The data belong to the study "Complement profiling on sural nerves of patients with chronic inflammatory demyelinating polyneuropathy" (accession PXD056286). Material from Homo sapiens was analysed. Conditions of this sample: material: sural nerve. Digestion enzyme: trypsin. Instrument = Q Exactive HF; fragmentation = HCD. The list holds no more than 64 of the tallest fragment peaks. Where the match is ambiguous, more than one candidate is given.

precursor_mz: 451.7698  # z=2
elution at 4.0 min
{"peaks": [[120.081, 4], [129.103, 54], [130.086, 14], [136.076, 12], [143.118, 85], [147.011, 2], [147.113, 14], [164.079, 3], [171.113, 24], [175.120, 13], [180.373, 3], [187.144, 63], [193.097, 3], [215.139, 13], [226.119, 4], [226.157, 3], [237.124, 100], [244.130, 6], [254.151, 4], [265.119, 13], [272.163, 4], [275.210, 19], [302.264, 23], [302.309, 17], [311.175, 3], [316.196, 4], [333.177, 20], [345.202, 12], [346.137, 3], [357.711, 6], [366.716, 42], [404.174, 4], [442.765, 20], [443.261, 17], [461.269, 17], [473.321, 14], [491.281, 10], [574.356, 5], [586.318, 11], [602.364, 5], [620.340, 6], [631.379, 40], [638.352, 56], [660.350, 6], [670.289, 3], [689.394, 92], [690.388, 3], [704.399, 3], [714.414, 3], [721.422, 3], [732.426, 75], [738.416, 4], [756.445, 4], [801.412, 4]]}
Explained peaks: 147.113 is y1, 333.177 is y3, 461.269 is y4, 574.356 is y5, 631.379 is y6, 316.196 is y6(2+), 732.426 is y7, 366.716 is y7(2+), 171.113 is b2, 272.163 is b3, 129.103 is y1-H2O, 130.086 is y1-NH3, 714.414 is y7-H2O, 357.711 is y7-H2O(2+), 254.151 is b3-H2O, 311.175 is b4-H2O, 738.416 is b8-H2O, 143.118 is a2, 442.765 is parent-H2O(2+), 443.261 is parent-NH3(2+), 187.144 is internal LT-CO, 215.139 is internal LT
First choice: GLTGIKGEK
Est. probability: 99%
Competing matches: none in contention
Mods: none
Calculated monoisotopic mass: 901.5233 Da
Mass error: +2.0 ppm
Intensity explained: 54%
Source protein: Collagen alpha-1(XIV) chain (COL14A1, Q05707)
Position in protein: 1693-1701
Organism: Homo sapiens